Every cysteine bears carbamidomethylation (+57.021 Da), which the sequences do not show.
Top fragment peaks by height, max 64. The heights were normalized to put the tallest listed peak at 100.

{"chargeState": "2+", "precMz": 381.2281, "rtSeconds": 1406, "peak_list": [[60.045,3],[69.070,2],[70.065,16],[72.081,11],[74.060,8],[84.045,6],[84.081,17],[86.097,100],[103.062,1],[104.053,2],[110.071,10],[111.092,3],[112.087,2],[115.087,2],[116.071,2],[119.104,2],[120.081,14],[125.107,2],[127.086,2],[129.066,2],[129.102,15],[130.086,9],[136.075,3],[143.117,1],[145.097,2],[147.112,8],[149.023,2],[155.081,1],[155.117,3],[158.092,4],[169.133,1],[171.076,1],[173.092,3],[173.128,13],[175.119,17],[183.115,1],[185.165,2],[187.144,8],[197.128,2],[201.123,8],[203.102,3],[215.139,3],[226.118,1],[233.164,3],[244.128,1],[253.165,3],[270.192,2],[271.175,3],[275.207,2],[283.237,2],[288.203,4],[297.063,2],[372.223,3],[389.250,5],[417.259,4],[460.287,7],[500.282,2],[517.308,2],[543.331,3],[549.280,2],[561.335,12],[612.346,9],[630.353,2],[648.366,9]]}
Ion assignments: 60.045 (immonium S) | 74.060 (immonium T) | 86.097 (immonium L/I) | 112.087 (immonium R-NH3) | 145.097 (internal TA-CO) | 155.081 (internal TA-H2O) | 158.092 (y1-NH3) | 173.092 (internal TA) | 173.128 (a2) | 175.119 (y1) | 183.115 (b2-H2O) | 187.144 (internal TL-CO) | 197.128 (internal TL-H2O) | 201.123 (b2) | 215.139 (internal TL) | 270.192 (y2-H2O) | 271.175 (y2-NH3) | 288.203 (y2) | 372.223 (prec-H2O^2) | 389.250 (y3) | 460.287 (y4) | 561.335 (y5) | 630.353 (y6-H2O) | 648.366 (y6)
Match: LSTATLR
Estimated confidence: confident
Modified residues: none; Molecular formula: C32H60N10O11; Calculated mass: 760.4443 Da; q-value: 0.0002; From protein: 26S proteasome regulatory subunit RPN3 (G4LV41); Position in protein: 97-103; Taxon: Schistosoma mansoni; Observed mass: 760.442 Da; Stretches of unproven order: none

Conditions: Sample source (organism): Schistosoma mansoni. Sample details: material: male posterior third (back end); time: adult, 45 days after mouse infection; sex: male. Enzyme used for proteolysis: trypsin.